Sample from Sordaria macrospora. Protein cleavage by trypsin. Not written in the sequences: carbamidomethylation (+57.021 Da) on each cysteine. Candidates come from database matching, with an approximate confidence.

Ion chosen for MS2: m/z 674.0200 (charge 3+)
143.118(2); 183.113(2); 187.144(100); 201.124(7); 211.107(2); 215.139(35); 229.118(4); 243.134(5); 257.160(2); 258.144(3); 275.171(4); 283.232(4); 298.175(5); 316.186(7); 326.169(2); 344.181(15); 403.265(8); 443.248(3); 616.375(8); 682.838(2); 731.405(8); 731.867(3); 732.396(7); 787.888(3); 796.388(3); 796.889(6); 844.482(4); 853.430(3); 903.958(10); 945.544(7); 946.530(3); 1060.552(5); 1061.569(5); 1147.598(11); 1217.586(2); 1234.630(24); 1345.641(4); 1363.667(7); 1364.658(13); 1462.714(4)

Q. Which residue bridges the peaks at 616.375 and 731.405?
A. Gap 115.030: aspartate (D), residue mass 115.027.

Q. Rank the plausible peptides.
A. TITLEVESSDTIDNVKQK (confidence 0.99)

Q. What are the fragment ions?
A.
- 187.144: a2
- 201.124: internal EV-CO
- 211.107: internal EV-H2O
- 215.139: b2
- 229.118: internal EV
- 243.134: internal LE
- 257.160: y2-H2O
- 258.144: y2-NH3
- 275.171: y2
- 298.175: b3-H2O
- 316.186: b3
- 326.169: internal TLE-H2O
- 344.181: internal TLE
- 403.265: y3
- 443.248: internal TLEV
- 616.375: y5
- 731.405: y6
- 731.867: y13 2+
- 787.888: y14-NH3 2+
- 796.388: y14 2+
- 844.482: y7
- 945.544: y8
- 1060.552: y9
- 1147.598: y10
- 1217.586: y11-NH3
- 1234.630: y11
- 1345.641: y12-H2O
- 1363.667: y12
- 1462.714: y13

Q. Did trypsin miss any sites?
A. Missed cleavage count: 1; located after K16.

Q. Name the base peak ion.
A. Assignment for m/z 187.144: a2, i.e. the first 2 residues (TI), charge 1+, minus CO.

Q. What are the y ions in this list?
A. y2, y3, y5, y6, y7, y8, y9, y10, y11, y12, y13 and y14.

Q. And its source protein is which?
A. Ubiquitin-like domain-containing protein (SMACR_07925, A0A8S8ZV25), residues 12 to 29; number of other genes with the same peptide: 3.